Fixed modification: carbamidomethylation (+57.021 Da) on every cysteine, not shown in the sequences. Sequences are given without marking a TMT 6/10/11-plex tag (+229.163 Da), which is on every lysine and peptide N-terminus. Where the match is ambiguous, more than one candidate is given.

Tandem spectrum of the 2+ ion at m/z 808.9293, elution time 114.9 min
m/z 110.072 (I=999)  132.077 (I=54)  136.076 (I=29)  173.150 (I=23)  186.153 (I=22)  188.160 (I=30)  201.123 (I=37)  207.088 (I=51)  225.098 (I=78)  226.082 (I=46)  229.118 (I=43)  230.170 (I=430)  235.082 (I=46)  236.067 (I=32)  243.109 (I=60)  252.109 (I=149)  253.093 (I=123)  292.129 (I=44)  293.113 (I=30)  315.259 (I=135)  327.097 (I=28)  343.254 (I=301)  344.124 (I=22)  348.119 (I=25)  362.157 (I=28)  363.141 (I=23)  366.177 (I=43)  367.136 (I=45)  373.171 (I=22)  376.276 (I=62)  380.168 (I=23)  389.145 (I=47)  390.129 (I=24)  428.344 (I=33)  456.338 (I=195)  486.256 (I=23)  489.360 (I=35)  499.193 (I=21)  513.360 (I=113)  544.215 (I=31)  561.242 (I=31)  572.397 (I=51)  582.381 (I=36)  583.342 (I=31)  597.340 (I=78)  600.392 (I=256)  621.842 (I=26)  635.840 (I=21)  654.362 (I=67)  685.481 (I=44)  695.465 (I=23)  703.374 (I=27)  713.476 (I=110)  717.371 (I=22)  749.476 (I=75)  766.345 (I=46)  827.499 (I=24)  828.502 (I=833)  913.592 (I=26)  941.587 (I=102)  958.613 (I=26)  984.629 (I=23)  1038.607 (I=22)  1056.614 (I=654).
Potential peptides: {"LLGSLDIDHNQY": "99%"}
Elemental formula: C69[13C]4H114N17[15N]O23; Monoisotopic mass: 1615.8409 Da; Peptide ends: one end was not made by the enzyme
Peak labels: 110.072 (immonium H); 136.076 (immonium Y); 201.123 (int SL); 225.098 (int DH-CO); 229.118 (int LD); 230.170 (cleaved tag); 243.109 (int NQ); 252.109 (int HN); 253.093 (int DH); 292.129 (y(2)-H2O); 293.113 (y(2)-NH3); 315.259 (a(1)); 343.254 (b(1)); 366.177 (int IDH); 367.136 (int DHN); 373.171 (int GSLD); 380.168 (int HNQ); 428.344 (a(2)); 456.338 (b(2)); 513.360 (b(3)); 544.215 (y(4)-NH3); 561.242 (y(4)); 572.397 (a(4)); 582.381 (b(4)-H2O); 597.340 (b(9) 2+); 600.392 (b(4)); 654.362 (b(10) 2+); 685.481 (a(5)); 695.465 (b(5)-H2O); 713.476 (b(5)); 828.502 (b(6)); 913.592 (a(7)); 941.587 (b(7)); 1038.607 (b(8)-H2O); 1056.614 (b(8))

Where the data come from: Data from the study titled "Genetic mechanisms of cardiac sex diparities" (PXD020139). Sample organism: Mus musculus. Hearts lysed with or without subcellular fractionation, reduced (TCEP), alkylated (CAM), methanol/chloroform precipitated, trypsin digested, TMT 10-plex labelled (adult) or label-free (e9.5), StageTip or high-pH reversed-phase fractionated into 10 fractions, LC-MS/MS on Q Exactive HF. The peptides result from digestion with trypsin. Setup: Q Exactive HF, HCD.